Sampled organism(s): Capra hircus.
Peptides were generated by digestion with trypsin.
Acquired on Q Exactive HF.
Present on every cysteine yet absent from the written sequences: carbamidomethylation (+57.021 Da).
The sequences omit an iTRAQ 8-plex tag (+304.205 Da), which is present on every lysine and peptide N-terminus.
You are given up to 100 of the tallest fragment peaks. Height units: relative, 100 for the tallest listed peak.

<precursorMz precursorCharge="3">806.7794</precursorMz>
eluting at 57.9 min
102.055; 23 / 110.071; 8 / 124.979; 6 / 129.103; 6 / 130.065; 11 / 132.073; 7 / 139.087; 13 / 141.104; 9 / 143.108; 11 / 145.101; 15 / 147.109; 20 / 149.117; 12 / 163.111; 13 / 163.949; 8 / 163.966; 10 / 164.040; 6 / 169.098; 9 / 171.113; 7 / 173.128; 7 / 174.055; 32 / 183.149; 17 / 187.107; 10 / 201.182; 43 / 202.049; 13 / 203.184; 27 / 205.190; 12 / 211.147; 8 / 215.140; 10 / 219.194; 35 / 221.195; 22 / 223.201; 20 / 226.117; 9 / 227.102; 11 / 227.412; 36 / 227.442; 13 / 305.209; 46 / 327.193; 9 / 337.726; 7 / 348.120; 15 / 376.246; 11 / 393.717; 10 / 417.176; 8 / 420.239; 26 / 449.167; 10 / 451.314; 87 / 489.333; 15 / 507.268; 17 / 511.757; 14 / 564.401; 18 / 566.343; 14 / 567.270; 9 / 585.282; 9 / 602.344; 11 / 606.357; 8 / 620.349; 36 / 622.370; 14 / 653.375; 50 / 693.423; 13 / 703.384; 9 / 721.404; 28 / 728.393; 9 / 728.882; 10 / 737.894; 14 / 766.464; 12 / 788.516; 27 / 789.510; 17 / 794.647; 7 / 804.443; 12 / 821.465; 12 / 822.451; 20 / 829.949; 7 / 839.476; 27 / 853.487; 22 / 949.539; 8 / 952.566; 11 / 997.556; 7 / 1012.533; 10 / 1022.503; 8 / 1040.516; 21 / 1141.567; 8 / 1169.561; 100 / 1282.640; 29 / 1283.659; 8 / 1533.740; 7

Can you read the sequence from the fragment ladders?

Given a precursor m/z of 806.7794 and a charge of 3+, the neutral mass equals 2417.316 Da.

y ladder, read from the C-terminal end, beginning with water plus a proton (19.018):
y1 451.314: +432.296 = K(+304.21)
y2 566.343: +115.029 = D
y3 653.375: +87.032 = S
y4 766.464: +113.089 = L/I
y5 853.487: +87.023 = S
y6 952.566: +99.079 = V
Difference between MH+ and the last y ion: 1465.76 = a gap, not read here

b ladder as read from the N-terminus, with a proton (1.007) as the base:
b1 420.239: +419.232 = D with the terminal +304.21
b2 507.268: +87.029 = S
b3 620.349: +113.081 = L/I
b4 721.404: +101.055 = T
b5 822.451: +101.047 = T
b(n) 1040.516: +218.065 = a gap that fits A + M(+15.99), or M + S (order open)
b(n) 1169.561: +129.045 = E
b(n) 1282.640: +113.079 = L/I

Across the two ladders, b 1282.640 to the complement of y 952.566: 184.12 = a gap that fits A + L/I (order open)

So far the sequence reads DSLTT[218.065]EL[184.12]VSLSDK, with masses in place of the unread parts. Each L may be isoleucine.

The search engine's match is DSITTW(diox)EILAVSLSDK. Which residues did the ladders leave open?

218.065 = W(diox) (calculated 218.069)
184.12 = LA (calculated 184.121)
Total: 2417.315 Da calculated, 2417.316 Da from the precursor.

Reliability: 0.90
Assigned peaks: 451.314 is y1, 566.343 is y2, 653.375 is y3, 327.193 is y3^2+, 766.464 is y4, 853.487 is y5, 952.566 is y6, 420.239 is b1, 507.268 is b2, 620.349 is b3, 721.404 is b4, 822.451 is b5, 1040.516 is b6, 1169.561 is b7, 1282.640 is b8, 602.344 is b3-H2O, 703.384 is b4-H2O, 804.443 is b5-H2O, 1022.503 is b6-H2O, 1141.567 is a7, 449.167 is int(TW(diox)E), 102.055 is immonium E, 305.209 is cleaved tag